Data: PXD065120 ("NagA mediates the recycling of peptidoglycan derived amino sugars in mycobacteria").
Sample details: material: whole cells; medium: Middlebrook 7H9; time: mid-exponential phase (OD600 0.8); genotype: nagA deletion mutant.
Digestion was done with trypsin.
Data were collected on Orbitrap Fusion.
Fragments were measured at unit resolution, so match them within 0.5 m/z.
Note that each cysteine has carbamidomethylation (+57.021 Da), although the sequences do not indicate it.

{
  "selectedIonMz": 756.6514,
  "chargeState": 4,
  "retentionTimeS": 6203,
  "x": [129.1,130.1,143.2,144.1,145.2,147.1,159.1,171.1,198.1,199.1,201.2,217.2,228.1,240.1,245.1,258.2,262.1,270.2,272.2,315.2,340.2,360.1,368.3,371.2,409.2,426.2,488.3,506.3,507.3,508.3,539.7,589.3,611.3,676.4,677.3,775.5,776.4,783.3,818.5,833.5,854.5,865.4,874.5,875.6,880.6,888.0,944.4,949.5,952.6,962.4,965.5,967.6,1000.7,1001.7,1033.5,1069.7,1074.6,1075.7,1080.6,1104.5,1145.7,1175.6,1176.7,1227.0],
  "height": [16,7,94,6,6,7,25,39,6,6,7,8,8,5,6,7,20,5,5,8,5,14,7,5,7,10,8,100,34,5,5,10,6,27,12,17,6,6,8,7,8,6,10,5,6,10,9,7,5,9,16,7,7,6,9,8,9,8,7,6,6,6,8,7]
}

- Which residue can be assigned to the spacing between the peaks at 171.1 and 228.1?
  The step is 57.0; glycine (G) has residue mass 57.0 and matches it.

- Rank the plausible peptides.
  GLGSAWTTLHLLGEGEKQAAEVVGIPFDK
Chance of being right: 0.99

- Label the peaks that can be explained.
  129.1 y1-H2O+; 143.2 a2+; 147.1 y1+; 159.1 immonium W; 171.1 b2+; 228.1 b3+; 245.1 y2-NH3+; 262.1 y2+; 315.2 b4+; 368.3 b5-H2O+; 409.2 y3+; 488.3 y4-H2O+; 506.3 y4+; 507.3 y4+ M+1; 676.4 y6+; 677.3 y6+ M+1; 775.5 y7+; 776.4 y7+ M+1; 874.5 y8+; 875.6 y8+ M+1; 944.4 y18++; 1000.7 y19++; 1074.6 y10+; 1145.7 y11+

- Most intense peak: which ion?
  m/z 506.3 is y4+: the last 4 residues (PFDK), charge 1+.

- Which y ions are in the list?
  y1, y2, y3, y4, y6, y7, y8, y10, y11, y18 and y19.

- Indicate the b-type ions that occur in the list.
  b2, b3 and b4.

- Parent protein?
  Nitroreductase (MSMEI_1596, I7G631), residues 151 to 179.